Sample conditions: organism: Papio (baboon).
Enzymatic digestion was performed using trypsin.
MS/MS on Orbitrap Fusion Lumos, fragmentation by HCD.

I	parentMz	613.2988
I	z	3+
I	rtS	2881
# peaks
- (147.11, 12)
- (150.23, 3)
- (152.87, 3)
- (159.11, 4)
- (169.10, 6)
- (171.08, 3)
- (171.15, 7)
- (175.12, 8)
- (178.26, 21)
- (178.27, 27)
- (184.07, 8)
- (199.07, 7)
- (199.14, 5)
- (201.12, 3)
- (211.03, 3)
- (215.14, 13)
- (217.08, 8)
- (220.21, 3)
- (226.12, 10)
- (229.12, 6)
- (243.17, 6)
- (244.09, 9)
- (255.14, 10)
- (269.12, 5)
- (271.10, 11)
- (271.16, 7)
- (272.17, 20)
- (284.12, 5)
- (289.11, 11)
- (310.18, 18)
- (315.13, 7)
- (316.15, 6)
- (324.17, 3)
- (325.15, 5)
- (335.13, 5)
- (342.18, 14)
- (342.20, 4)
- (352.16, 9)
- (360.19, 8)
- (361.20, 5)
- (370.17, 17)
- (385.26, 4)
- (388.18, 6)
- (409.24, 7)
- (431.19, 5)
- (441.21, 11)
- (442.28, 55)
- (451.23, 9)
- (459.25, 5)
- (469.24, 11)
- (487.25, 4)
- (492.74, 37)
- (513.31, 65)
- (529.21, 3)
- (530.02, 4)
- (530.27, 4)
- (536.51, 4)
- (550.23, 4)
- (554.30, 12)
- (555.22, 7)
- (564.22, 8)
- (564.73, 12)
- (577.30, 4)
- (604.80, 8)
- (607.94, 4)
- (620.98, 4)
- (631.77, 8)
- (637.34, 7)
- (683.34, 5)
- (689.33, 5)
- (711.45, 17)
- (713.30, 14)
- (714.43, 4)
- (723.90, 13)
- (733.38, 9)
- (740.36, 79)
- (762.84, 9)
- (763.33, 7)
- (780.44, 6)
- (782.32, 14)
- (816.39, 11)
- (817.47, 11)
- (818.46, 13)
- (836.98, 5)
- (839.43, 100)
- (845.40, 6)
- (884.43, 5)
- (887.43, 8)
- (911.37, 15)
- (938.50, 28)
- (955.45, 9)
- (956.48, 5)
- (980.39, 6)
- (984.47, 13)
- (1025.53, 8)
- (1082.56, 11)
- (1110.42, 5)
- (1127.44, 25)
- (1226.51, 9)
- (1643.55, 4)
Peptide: no reliable match
Measured neutral mass: 1836.875 Da